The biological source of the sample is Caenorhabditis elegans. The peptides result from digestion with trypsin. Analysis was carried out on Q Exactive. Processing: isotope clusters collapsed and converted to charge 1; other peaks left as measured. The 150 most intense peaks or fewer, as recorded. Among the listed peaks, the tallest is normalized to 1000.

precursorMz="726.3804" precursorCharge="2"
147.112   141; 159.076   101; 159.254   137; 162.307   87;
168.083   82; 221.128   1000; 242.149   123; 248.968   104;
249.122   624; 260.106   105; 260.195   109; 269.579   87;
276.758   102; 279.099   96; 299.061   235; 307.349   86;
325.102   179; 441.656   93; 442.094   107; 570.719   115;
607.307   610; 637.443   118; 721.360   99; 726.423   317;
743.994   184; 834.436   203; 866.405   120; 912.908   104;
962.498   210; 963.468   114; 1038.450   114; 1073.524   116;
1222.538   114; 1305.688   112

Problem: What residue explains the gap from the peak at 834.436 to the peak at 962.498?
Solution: Subtraction gives 128.062, which matches the residue mass of glutamine (Q) (128.059).

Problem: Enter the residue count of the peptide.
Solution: Length: 12 residues.

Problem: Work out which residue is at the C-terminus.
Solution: It is lysine (K).

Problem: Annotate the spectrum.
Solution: 147.112 = y1 | 221.128 = a2 | 242.149 = internal LQ | 249.122 = b2 | 607.307 = y5 | 721.360 = y6 | 834.436 = y7 | 962.498 = y8 | 1073.524 = y9-NH3

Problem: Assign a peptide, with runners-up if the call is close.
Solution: TFLQQLNPSFEK
How sure: 99%

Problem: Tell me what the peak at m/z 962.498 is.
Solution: Peak at m/z 962.498, assigned y8: the last 8 residues (QLNPSFEK), charge 1+.

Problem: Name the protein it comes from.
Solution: ethanolamine kinase (ckc-1, Q22820), residues 155 to 166.